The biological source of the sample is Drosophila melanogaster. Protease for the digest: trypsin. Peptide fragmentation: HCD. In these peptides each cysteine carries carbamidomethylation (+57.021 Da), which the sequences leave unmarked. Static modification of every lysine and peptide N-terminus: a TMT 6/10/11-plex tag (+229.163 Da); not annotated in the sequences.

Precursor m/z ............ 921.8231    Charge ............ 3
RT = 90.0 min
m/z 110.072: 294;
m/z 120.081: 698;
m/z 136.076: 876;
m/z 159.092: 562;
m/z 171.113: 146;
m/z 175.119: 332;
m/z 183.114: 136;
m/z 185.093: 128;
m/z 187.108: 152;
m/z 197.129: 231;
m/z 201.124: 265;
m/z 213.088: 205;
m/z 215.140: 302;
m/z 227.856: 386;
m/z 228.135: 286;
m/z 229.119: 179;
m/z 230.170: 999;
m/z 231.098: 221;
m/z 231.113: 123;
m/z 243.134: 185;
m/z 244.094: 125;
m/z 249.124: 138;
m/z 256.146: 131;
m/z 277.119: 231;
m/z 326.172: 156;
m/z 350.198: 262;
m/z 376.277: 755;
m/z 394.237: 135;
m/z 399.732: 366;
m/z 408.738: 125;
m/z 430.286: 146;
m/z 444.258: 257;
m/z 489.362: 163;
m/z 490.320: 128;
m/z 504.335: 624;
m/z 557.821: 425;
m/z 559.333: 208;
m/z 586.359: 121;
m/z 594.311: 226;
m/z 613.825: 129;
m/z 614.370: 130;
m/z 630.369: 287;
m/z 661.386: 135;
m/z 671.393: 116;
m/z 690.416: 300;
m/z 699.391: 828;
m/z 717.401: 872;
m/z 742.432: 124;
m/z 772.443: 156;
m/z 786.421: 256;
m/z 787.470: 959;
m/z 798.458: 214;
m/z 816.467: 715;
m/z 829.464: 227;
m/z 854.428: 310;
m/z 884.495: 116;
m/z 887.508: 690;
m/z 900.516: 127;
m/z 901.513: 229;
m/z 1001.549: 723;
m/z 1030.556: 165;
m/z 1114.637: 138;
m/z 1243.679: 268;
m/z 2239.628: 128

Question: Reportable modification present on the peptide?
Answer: No, there is none to report.

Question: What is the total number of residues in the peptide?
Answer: 20 residues long.

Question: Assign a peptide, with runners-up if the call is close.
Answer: SIEASVANLEITEFENPWQK
ID confidence: near certain

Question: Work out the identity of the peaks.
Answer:
cleaved tag	230.170
y4	787.470
b5	717.401
b5-H2O	699.391
y1	376.277
b8	1001.549
b6	816.467
imm. F	120.081
b7	887.508
y2	504.335
imm. W	159.092
internal-IT	215.140
y3	690.416
b4	630.369
internal-NL	228.135
b10	1243.679
internal-EF	277.119
internal-IT-H2O	197.129
y5	901.513
internal-TE	231.098
b6-H2O	798.458
b3	559.333
internal-TE-H2O	213.088
internal-IE	243.134
y6	1030.556
internal-SV	187.108
b2	430.286
internal-VA	171.113
internal-EF-CO	249.124
b9	1114.637
y4(2+)	394.237
internal-EN	244.094